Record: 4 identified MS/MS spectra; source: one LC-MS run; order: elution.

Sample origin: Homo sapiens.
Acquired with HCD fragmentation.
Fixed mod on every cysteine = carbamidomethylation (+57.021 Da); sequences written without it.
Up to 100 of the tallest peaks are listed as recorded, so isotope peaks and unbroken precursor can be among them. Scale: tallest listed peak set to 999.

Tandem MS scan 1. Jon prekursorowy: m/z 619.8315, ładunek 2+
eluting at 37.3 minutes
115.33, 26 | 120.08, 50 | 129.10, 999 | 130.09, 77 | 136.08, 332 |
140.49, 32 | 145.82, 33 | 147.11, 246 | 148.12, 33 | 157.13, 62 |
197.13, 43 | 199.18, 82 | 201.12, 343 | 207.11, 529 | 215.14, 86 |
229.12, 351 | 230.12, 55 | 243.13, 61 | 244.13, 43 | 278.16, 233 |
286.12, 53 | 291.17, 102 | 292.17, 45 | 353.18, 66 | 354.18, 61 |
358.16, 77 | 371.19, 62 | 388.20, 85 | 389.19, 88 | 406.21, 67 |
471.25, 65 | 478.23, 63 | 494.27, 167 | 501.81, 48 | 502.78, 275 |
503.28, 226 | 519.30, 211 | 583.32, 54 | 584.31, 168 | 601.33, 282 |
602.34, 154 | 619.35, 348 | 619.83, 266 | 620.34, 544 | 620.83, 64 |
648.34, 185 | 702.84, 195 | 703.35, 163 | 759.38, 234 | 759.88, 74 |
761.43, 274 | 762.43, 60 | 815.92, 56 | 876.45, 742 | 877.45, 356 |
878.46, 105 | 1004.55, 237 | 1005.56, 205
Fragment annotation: 147.11 [y1 +K]; 278.16 [y2 +M]; 406.21 [y3 +Q]; 519.30 [y4 +I]; 648.34 [y5 +E]; 761.43 [y6 +L]; 876.45 [y7 +D]; 1004.55 [y8 +K]; 502.78 [y8^2]; 584.31 [y9^2 +Y]; 478.23 [b4]; 129.10 [y1-H2O]; 130.09 [y1-NH3]; 388.20 [y3-H2O]; 389.19 [y3-NH3]; 494.27 [y8-NH3^2]; 207.11 [a2]; 619.83 [precursor^2]; 201.12 [int DL-CO]; 215.14 [int LE-CO]; 229.12 [int DL]; 243.13 [int LE]; 244.13 [int KD]; 353.18 [int EIQ-H2O]; 358.16 [int DLE]; 371.19 [int EIQ]; 471.25 [int DLEI]; 136.08 [imm(Y)]; 148.12 [y1 13C]; 503.28 [y8^2 13C]; 762.43 [y6 13C]; 877.45 [y7 13C]; 1005.56 [y8 13C]
Proposed peptide: AYKDLEIQMK
Match confidence: high
Bond coverage: 9 of 9
Taxon: Homo sapiens

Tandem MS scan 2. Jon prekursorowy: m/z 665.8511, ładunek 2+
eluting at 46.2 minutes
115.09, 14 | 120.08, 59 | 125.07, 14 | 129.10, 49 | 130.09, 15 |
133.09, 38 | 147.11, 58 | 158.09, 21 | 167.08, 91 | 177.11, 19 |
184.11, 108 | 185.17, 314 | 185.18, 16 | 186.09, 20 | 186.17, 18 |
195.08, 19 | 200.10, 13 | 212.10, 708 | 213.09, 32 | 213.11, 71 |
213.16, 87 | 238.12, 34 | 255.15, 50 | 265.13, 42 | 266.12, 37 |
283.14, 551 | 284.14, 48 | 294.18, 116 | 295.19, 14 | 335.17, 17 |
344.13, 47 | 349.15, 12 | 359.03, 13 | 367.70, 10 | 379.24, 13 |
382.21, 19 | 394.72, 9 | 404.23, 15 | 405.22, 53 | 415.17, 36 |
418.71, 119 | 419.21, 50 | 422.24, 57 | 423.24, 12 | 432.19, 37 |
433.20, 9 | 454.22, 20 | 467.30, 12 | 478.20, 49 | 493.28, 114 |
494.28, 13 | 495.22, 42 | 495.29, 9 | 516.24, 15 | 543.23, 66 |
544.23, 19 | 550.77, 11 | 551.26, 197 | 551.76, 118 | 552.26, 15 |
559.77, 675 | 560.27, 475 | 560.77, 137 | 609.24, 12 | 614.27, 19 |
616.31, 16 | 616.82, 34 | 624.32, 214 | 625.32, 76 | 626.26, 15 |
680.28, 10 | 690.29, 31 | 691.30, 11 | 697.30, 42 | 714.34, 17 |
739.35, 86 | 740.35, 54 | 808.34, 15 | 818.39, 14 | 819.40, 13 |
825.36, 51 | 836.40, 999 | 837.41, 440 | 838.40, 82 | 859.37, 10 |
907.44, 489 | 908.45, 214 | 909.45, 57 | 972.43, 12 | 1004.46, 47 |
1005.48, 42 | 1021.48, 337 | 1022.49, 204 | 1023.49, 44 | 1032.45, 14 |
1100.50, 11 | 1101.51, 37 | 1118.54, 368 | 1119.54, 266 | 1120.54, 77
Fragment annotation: 147.11 [y1 +K]; 294.18 [y2 +F]; 422.24 [y3 +Q]; 493.28 [y4 +A]; 624.32 [y5 +M]; 739.35 [y6 +D]; 836.40 [y7 +P]; 418.71 [y7^2]; 907.44 [y8 +A]; 454.22 [y8^2]; 1021.48 [y9 +N]; 1118.54 [y10 +P]; 559.77 [y10^2]; 616.31 [y11^2 +L]; 213.16 [b2 +VL]; 129.10 [y1-H2O]; 130.09 [y1-NH3]; 404.23 [y3-H2O]; 405.22 [y3-NH3]; 818.39 [y7-H2O]; 1004.46 [y9-NH3]; 1101.51 [y10-NH3]; 550.77 [y10-H2O^2]; 551.26 [y10-NH3^2]; 185.17 [a2]; 158.09 [int NA-CO]; 184.11 [int PN-CO]; 186.09 [int NA]; 200.10 [int AQ]; 212.10 [int PN]; 213.09 [int PD]; 283.14 [int PNA]; 344.13 [int PDM]; 415.17 [int APDM]; 495.22 [int PNAPD]; 543.23 [int PDMAQ]; 626.26 [int PNAPDM]; 690.29 [int PDMAQF]; 120.08 [imm(F)]; 186.17 [a2 13C]; 213.11 [int PN 13C]; 284.14 [int PNA 13C]; 295.19 [y2 13C]; 419.21 [y7^2 13C]; 423.24 [y3 13C]; 494.28 [y4 13C]; 544.23 [int PDMAQ 13C]; 551.76 [y10-NH3^2 13C]; 552.26 [y10-NH3^2 13C2]; 560.27 [y10^2 13C]; 560.77 [y10^2 13C2]; 625.32 [y5 13C]; 691.30 [int PDMAQF 13C]; 819.40 [y7-H2O 13C]; 837.41 [y7 13C]; 838.40 [y7 13C2]; 908.45 [y8 13C]; 909.45 [y8 13C2]; 1022.49 [y9 13C]; 1023.49 [y9 13C2]; 1119.54 [y10 13C]; 1120.54 [y10 13C2]
Proposed peptide: VLPNAPDMAQFK
Match confidence: high
Bond coverage: 11 of 11
Taxon: Homo sapiens

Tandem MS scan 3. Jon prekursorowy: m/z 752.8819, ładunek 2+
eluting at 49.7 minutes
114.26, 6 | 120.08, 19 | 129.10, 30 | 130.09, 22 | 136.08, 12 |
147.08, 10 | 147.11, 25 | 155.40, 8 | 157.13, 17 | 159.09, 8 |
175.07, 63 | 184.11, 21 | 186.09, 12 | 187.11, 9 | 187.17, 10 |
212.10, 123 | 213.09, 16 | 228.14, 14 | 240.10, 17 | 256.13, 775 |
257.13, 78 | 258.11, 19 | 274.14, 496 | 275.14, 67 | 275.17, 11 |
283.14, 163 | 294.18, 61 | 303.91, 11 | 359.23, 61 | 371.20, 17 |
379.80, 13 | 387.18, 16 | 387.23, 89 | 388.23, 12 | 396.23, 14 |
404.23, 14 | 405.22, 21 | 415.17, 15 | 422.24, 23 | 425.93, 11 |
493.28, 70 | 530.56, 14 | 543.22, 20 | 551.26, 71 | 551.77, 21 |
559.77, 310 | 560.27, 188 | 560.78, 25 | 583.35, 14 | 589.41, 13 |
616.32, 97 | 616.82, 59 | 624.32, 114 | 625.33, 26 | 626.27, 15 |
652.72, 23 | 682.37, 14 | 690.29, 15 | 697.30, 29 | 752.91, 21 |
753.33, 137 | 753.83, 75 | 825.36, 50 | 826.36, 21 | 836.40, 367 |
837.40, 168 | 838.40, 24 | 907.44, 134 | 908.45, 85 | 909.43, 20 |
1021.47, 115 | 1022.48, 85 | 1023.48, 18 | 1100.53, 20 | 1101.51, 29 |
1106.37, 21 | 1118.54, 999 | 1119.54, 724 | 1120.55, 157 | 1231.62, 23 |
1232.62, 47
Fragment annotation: 147.11 [y1 +K]; 294.18 [y2 +F]; 422.24 [y3 +Q]; 493.28 [y4 +A]; 624.32 [y5 +M]; 836.40 [y7 +PD]; 907.44 [y8 +A]; 1118.54 [y10 +PN]; 559.77 [y10^2]; 1231.62 [y11 +L]; 616.32 [y11^2]; 175.07 [b2 +SS]; 274.14 [b3 +V]; 387.23 [b4 +L]; 129.10 [y1-H2O]; 130.09 [y1-NH3]; 404.23 [y3-H2O]; 405.22 [y3-NH3]; 1100.53 [y10-H2O]; 1101.51 [y10-NH3]; 551.26 [y10-NH3^2]; 256.13 [b3-H2O]; 147.08 [a2]; 359.23 [a4]; 184.11 [int PN-CO]; 186.09 [int NA]; 187.11 [int SV]; 212.10 [int PN]; 213.09 [int PD]; 283.14 [int PNA]; 396.23 [int LPNA]; 415.17 [int APDM]; 690.29 [int PDMAQF]; 120.08 [imm(F)]; 257.13 [b3-H2O 13C]; 275.14 [b3 13C]; 388.23 [b4 13C]; 551.77 [y10-NH3^2 13C]; 560.27 [y10^2 13C]; 560.78 [y10^2 13C2]; 616.82 [y11^2 13C]; 625.33 [y5 13C]; 837.40 [y7 13C]; 838.40 [y7 13C2]; 908.45 [y8 13C]; 1119.54 [y10 13C]; 1120.55 [y10 13C2]
Proposed peptide: SSVLPNAPDMAQFK
Match confidence: high
Bond coverage: 10 of 13
Taxon: Homo sapiens

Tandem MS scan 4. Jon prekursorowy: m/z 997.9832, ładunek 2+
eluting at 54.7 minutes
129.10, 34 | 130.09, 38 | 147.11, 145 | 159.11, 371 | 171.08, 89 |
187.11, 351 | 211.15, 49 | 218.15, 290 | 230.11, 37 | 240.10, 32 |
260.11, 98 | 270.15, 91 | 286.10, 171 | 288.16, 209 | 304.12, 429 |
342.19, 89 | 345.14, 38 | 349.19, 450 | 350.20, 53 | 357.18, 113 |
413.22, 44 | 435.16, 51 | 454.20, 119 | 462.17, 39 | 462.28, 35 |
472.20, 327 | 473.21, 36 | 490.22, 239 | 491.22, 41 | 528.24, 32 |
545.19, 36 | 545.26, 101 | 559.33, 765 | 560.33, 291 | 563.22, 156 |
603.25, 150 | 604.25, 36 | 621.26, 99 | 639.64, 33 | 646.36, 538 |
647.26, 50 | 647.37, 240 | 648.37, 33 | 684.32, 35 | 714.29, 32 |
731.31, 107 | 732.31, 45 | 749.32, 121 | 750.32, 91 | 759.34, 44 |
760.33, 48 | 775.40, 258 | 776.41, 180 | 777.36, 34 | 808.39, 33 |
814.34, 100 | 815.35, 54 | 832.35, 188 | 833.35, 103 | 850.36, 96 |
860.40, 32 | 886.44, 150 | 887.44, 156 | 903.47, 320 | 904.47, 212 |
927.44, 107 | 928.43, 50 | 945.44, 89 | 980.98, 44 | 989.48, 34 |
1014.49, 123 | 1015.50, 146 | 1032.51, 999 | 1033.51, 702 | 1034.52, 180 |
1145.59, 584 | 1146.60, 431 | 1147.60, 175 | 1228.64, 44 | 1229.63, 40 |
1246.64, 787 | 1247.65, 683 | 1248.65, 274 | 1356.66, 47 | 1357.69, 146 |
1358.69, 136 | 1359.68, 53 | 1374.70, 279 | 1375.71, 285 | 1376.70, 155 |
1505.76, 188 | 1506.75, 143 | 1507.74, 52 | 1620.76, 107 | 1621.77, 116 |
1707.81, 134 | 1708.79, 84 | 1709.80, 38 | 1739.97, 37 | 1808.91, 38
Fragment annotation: 147.11 [y1 +K]; 218.15 [y2 +A]; 349.19 [y3 +M]; 462.28 [y4 +I]; 559.33 [y5 +P]; 646.36 [y6 +S]; 775.40 [y7 +E]; 903.47 [y8 +Q]; 1032.51 [y9 +E]; 1145.59 [y10 +I]; 1246.64 [y11 +T]; 1374.70 [y12 +Q]; 1505.76 [y13 +M]; 1620.76 [y14 +D]; 1707.81 [y15 +S]; 187.11 [b2 +SV]; 288.16 [b3 +T]; 490.22 [b5 +SD]; 621.26 [b6 +M]; 749.32 [b7 +Q]; 850.36 [b8 +T]; 129.10 [y1-H2O]; 130.09 [y1-NH3]; 886.44 [y8-NH3]; 1014.49 [y9-H2O]; 1228.64 [y11-H2O]; 1357.69 [y12-NH3]; 270.15 [b3-H2O]; 357.18 [b4-H2O]; 472.20 [b5-H2O]; 603.25 [b6-H2O]; 731.31 [b7-H2O]; 832.35 [b8-H2O]; 945.44 [b9-H2O]; 159.11 [a2]; 989.48 [precursor-NH3^2]; 211.15 [int PI]; 230.11 [int QT]; 260.11 [int MQ]; 286.10 [int TSD-H2O]; 304.12 [int TSD]; 342.19 [int PIM]; 345.14 [int QES]; 435.16 [int TSDM]; 462.17 [int SDMQ]; 350.20 [y3 13C]; 473.21 [b5-H2O 13C]; 491.22 [b5 13C]; 560.33 [y5 13C]; 604.25 [b6-H2O 13C]; 647.37 [y6 13C]; 648.37 [y6 13C2]; 732.31 [b7-H2O 13C]; 750.32 [b7 13C]; 776.41 [y7 13C]; 833.35 [b8-H2O 13C]; 887.44 [y8-NH3 13C]; 904.47 [y8 13C]; 1015.50 [y9-H2O 13C]; 1033.51 [y9 13C]; 1034.52 [y9 13C2]; 1146.60 [y10 13C]; 1147.60 [y10 13C2]; 1229.63 [y11-H2O 13C]; 1247.65 [y11 13C]; 1248.65 [y11 13C2]; 1358.69 [y12-NH3 13C]; 1359.68 [y12-NH3 13C2]; 1375.71 [y12 13C]; 1376.70 [y12 13C2]
Proposed peptide: SVTSDMQTIEQESPIMAK
Match confidence: high
Bond coverage: 16 of 17
Taxon: Homo sapiens